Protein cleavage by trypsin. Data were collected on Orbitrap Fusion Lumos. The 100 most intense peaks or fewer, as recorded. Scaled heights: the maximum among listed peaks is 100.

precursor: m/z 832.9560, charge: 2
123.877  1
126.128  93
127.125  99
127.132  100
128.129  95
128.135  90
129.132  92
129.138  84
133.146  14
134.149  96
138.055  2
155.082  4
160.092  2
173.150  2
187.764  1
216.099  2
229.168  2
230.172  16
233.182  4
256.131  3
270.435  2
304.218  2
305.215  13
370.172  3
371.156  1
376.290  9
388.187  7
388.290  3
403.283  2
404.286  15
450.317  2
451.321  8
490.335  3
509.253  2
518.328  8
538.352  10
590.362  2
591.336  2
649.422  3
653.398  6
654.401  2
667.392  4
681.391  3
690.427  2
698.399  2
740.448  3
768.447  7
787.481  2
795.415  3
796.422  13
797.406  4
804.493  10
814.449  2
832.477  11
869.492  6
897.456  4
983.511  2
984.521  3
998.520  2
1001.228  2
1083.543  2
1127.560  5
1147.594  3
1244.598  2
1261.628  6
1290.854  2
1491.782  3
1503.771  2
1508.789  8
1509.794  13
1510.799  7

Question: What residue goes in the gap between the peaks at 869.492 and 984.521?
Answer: Delta = 115.029; match: aspartate (D) (residue mass 115.027).

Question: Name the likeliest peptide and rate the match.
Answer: [+304.2071]-VNYDTTESK[+304.2071]
Posterior probability: 99%
Could also be: -

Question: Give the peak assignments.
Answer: 126.128: reporter ion, 127.125: reporter ion, 127.132: reporter ion, 128.129: reporter ion, 128.135: reporter ion, 129.132: reporter ion, 129.138: reporter ion, 133.146: reporter ion, 134.149: reporter ion, 305.215: intact tag, 376.290: a(1), 404.286: b(1), 451.321: y(1), 490.335: a(2), 518.328: b(2), 538.352: y(2), 653.398: a(3), 654.401: a(3) M+1, 667.392: y(3), 681.391: b(3), 768.447: y(4), 796.422: b(4), 869.492: y(5), 897.456: b(5), 984.521: y(6), 998.520: b(6), 1127.560: b(7), 1147.594: y(7), 1244.598: y(8)-NH3, 1261.628: y(8)

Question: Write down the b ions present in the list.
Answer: b1, b2, b3, b4, b5, b6 and b7.

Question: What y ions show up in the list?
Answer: y1, y2, y3, y4, y5, y6, y7 and y8.

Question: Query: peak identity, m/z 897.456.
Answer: Peak at m/z 897.456, assigned b(5): the first 5 residues (VNYDT), charge 1+.